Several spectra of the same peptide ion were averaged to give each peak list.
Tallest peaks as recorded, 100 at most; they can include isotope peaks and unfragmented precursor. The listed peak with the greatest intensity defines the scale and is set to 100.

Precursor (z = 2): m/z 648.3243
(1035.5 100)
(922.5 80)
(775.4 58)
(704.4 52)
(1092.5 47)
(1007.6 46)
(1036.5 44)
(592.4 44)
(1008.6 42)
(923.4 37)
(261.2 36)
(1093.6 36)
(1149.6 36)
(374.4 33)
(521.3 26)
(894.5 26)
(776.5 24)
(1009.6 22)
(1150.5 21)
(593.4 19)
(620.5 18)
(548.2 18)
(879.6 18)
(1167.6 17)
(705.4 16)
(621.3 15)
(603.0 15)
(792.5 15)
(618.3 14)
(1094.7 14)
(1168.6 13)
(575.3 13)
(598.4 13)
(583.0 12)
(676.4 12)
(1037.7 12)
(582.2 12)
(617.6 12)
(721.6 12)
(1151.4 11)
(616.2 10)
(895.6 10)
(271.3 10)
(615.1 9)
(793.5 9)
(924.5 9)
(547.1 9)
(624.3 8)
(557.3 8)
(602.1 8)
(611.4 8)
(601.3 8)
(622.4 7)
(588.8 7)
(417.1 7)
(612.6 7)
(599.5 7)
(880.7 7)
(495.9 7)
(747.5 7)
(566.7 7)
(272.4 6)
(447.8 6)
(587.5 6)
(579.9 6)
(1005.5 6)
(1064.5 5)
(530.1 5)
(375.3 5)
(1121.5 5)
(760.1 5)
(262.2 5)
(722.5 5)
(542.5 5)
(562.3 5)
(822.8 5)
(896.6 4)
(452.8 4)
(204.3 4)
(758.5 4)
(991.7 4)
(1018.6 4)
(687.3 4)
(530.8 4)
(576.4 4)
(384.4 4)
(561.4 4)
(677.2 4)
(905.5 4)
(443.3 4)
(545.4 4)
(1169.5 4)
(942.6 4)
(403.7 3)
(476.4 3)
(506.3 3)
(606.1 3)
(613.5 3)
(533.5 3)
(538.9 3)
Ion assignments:
1035.5: b9
922.5: b8
775.4: b7
704.4: b6
1092.5: b10
1036.5: b9 isotope
592.4: y6
1008.6: y10
923.4: b8 isotope
261.2: y3
1093.6: b10 isotope
1149.6: b11
374.4: y4
521.3: y5
894.5: a8
776.5: b7 isotope
1009.6: y10 isotope
1150.5: b11 isotope
593.4: y6 isotope
879.6: y9
705.4: b6 isotope
792.5: y8
575.3: b5
583.0: y11++
676.4: a6
271.3: b2-NH3
793.5: y8 isotope
557.3: b5-H2O
880.7: y9 isotope
375.3: y4 isotope
204.3: y2
1018.6: b9-NH3
687.3: b6-NH3
576.4: b5 isotope
905.5: b8-NH3
ID: MRESAEAFLGGK - high, 99%
PTMs: none; Matched intensity: 64%; Protein match: Probable heat shock protein ssa1 (ssa1, Q10265); Taxon: Schizosaccharomyces pombe; Stretches of unproven order: none

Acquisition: Species: Schizosaccharomyces pombe. Fragmentation used: CID. Fragment tolerance: 0.5 m/z.